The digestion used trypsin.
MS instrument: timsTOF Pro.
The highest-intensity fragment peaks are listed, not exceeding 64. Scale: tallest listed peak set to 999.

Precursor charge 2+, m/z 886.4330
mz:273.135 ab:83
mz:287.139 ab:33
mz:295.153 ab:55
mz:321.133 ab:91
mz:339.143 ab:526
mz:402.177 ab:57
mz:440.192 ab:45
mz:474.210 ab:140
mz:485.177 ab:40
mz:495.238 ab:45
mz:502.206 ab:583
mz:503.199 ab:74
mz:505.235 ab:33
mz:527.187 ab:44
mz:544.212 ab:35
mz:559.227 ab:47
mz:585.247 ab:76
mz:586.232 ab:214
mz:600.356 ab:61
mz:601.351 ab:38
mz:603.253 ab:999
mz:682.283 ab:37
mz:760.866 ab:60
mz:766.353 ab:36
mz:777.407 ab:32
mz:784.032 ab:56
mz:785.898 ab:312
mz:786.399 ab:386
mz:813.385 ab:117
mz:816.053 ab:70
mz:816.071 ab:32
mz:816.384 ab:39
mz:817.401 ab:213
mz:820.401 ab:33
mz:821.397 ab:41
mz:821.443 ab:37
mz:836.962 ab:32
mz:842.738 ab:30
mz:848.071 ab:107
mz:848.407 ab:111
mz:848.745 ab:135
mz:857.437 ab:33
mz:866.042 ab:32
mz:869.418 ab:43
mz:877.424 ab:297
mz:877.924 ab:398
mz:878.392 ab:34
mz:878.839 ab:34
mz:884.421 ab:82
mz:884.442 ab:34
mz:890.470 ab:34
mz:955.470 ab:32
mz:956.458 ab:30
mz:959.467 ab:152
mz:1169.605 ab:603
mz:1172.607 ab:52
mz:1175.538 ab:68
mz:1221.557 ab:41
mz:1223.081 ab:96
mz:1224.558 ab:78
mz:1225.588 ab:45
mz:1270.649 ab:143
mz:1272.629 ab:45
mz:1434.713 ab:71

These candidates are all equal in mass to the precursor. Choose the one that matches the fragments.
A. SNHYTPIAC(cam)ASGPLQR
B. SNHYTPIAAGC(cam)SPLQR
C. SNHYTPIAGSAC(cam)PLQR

Answer: B
Matched b and y ions: 9 for A, 12 for B and 9 for C.

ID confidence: 0.99
Peak identities: 600.356 is y5, 817.401 is y7, 959.467 is y9, 1169.605 is y11, 1270.649 is y12, 785.898 is y14++, 339.143 is b3, 502.206 is b4, 603.253 is b5, 813.385 is b7, 884.421 is b8, 955.470 is b9, 321.133 is b3-H2O, 485.177 is b4-NH3, 585.247 is b5-H2O, 586.232 is b5-NH3, 682.283 is b6-H2O, 474.210 is a4, 877.424 is parent-H2O++, 877.924 is parent-NH3++, 402.177 is internal-HYT, 786.399 is y14++ iso1